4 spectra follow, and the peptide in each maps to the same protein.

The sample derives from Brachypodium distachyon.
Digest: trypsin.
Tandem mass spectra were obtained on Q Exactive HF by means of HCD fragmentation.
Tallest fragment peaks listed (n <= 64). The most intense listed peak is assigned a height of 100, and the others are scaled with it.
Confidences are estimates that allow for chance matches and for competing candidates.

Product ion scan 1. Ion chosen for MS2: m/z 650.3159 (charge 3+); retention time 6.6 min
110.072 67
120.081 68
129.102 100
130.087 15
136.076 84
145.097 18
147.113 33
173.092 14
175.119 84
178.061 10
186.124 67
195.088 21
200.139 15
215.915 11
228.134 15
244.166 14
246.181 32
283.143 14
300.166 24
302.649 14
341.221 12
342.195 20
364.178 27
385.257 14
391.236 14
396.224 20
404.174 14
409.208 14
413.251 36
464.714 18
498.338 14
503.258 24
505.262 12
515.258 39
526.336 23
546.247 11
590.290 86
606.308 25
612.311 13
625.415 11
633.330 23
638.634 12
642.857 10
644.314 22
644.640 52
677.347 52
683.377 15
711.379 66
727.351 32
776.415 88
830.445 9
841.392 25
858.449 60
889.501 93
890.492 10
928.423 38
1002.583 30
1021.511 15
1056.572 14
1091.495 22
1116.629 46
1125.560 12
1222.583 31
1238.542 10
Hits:
- TAARDPVFYSNHSNVDR - almost certain, 99%
Assigned peaks: {"110.072": "imm H", "120.081": "imm F", "136.076": "imm Y", "145.097": "a2", "173.092": "b2", "175.119": "y1", "364.178": "y6²⁺", "464.714": "y8²⁺", "503.258": "y4", "515.258": "b5", "546.247": "y9²⁺", "590.290": "y5", "612.311": "b6", "644.314": "p-H2O³⁺", "644.640": "p-NH3³⁺", "711.379": "b7", "727.351": "y6", "841.392": "y7", "858.449": "b8", "928.423": "y8", "1021.511": "b9", "1091.495": "y9", "1222.583": "b11"}

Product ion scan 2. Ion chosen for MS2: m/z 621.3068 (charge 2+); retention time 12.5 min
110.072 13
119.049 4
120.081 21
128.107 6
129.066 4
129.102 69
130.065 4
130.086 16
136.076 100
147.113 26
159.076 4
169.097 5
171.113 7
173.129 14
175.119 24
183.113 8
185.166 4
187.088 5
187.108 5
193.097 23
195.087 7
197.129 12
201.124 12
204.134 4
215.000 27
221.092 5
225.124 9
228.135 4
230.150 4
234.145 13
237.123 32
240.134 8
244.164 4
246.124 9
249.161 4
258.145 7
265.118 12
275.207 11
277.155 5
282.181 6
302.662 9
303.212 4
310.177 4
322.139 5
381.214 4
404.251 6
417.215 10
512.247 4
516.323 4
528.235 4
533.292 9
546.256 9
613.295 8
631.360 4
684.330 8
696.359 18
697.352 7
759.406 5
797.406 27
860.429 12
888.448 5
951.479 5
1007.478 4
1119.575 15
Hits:
- [Gln->pyro-Glu]-QLGYTYEEKK - almost certain, 99%
Assigned peaks: {"129.102": "y1-H2O", "130.086": "y1-NH3", "136.076": "imm Y", "147.113": "y1", "197.129": "a2", "225.124": "b2", "265.118": "b3-NH3", "275.207": "y2", "322.139": "int(GYT)", "404.251": "y3", "533.292": "y4", "546.256": "b5", "696.359": "y5", "797.406": "y6"}

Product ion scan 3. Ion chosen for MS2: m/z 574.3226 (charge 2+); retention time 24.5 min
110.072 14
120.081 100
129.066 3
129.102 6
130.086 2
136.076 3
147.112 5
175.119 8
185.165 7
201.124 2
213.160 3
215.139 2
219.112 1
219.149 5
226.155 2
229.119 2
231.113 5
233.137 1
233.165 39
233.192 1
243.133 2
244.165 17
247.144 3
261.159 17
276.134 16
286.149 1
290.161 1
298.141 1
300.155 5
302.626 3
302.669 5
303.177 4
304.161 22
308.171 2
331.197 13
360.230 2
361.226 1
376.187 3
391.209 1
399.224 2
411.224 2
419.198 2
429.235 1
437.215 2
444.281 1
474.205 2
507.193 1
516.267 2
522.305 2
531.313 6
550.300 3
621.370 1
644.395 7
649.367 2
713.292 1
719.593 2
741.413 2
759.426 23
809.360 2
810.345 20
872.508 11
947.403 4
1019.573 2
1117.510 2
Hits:
- GAFIDLSLSPK - almost certain, 99%
Assigned peaks: {"120.081": "imm F", "129.066": "b2", "129.102": "y1-H2O", "130.086": "y1-NH3", "147.112": "y1", "201.124": "int(LS)", "219.112": "int(AF)", "226.155": "y2-H2O", "229.119": "int(ID)", "233.165": "int(FI-CO)", "244.165": "y2", "261.159": "int(FI)", "276.134": "b3", "331.197": "y3", "376.187": "int(FID)", "429.235": "int(IDLS)", "444.281": "y4", "531.313": "y5", "644.395": "y6", "741.413": "y7-H2O", "759.426": "y7", "872.508": "y8", "1019.573": "y9"}

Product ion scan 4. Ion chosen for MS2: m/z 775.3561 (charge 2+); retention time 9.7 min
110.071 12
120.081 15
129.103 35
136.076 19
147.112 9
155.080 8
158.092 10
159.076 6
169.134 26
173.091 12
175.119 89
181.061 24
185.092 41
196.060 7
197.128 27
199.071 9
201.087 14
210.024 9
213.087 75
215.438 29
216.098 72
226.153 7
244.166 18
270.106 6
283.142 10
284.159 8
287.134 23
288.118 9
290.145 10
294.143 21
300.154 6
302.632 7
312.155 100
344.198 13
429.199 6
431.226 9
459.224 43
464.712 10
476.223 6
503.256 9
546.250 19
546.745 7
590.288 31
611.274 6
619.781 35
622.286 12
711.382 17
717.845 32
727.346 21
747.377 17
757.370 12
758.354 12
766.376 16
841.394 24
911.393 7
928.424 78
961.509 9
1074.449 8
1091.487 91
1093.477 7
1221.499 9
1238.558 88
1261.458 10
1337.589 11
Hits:
- DPVFYSNHSNVDR - almost certain, 99%
Assigned peaks: {"110.071": "imm H", "120.081": "imm F", "136.076": "imm Y", "158.092": "y1-NH3", "169.134": "int(PV-CO)", "175.119": "y1", "185.092": "a2", "197.128": "int(PV)", "213.087": "b2", "284.159": "a3", "290.145": "y2", "294.143": "b3-H2O", "312.155": "b3", "344.198": "int(PVF)", "431.226": "a4", "459.224": "b4", "464.712": "y8²⁺", "503.256": "y4", "546.250": "y9²⁺", "590.288": "y5", "611.274": "y10-NH3²⁺", "619.781": "y10²⁺", "622.286": "b5", "717.845": "y12²⁺", "727.346": "y6", "841.394": "y7", "911.393": "y8-NH3", "928.424": "y8", "1074.449": "y9-NH3", "1091.487": "y9", "1238.558": "y10"}

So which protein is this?
Tyrosinase copper-binding domain-containing protein (LOC100822036, I1I0Y3).

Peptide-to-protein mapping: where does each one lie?
GAFIDLSLSPK (266-276), TAARDPVFYSNHSNVDR (348-364), DPVFYSNHSNVDR (352-364), QLGYTYEEKK (412-421).

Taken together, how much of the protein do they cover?
They cover 38 of 579 residues (7%).